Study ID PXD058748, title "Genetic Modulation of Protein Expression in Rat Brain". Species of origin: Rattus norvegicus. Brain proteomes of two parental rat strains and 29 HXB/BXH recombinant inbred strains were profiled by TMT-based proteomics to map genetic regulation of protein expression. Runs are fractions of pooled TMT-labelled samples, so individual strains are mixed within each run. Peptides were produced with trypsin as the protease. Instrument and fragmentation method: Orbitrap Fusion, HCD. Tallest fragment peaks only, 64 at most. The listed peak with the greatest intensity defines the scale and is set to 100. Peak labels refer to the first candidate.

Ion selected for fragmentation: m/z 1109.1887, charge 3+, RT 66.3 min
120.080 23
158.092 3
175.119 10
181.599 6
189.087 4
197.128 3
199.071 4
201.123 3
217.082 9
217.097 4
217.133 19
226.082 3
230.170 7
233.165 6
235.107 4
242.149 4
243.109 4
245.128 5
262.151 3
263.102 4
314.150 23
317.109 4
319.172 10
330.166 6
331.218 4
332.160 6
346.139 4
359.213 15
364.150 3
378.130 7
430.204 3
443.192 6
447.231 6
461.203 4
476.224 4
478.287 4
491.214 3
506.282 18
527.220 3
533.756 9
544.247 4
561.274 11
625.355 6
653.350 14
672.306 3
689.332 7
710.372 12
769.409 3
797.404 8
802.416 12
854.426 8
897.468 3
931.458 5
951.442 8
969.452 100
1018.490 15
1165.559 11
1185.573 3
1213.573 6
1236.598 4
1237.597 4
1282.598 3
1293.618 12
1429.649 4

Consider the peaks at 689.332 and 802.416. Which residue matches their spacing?
Difference 113.084, in line with leucine or isoleucine (L/I) (residue mass 113.084).

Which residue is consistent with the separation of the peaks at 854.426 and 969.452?
The match is aspartate (D): gap 115.026, residue mass 115.027.

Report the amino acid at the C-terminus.
Arginine, written R.

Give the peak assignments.
120.080 Imm-F | 158.092 y1-NH3 | 175.119 y1 | 189.087 internal-SE-CO | 199.071 internal-SE-H2O | 217.082 internal-SE | 217.097 internal-FS-H2O | 230.170 intact tag | 235.107 internal-FS | 242.149 internal-LQ | 243.109 internal-QN | 245.128 y2-NH3 | 262.151 y2 | 263.102 internal-FD | 314.150 internal-PFS-H2O | 317.109 internal-GSGD | 319.172 y3 | 330.166 internal-SEL | 331.218 a1 | 332.160 internal-PFS | 346.139 internal-FSE-H2O | 359.213 b1 | 364.150 internal-FSE | 378.130 internal-FDD | 430.204 y4-NH3 | 447.231 y4 | 461.203 internal-PFSE | 478.287 a2 | 491.214 internal-LFDD | 506.282 b2 | 544.247 y5-NH3 | 561.274 y5 | 625.355 a3 | 653.350 b3 | 672.306 y6-NH3 | 689.332 y6 | 710.372 b4 | 769.409 a5 | 797.404 b5 | 802.416 y7 | 854.426 b6 | 931.458 y8 | 951.442 b7-H2O | 969.452 b7 | 1018.490 y9 | 1165.559 y10 | 1185.573 a9 | 1213.573 b9 | 1236.598 y11 | 1237.597 y11 isotope | 1282.598 b10-H2O | 1293.618 y12 | 1429.649 b11

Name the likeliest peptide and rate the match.
- (tmt)-EFFGSGDPFSELFDDLGAFSELQNQGSR	99%

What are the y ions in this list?
y1, y2, y3, y4, y5, y6, y7, y8, y9, y10, y11 and y12.

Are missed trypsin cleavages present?
Missed sites: 0.

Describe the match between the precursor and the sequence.
The m/z should be 1109.1877 in theory, so the error is +0.9 ppm.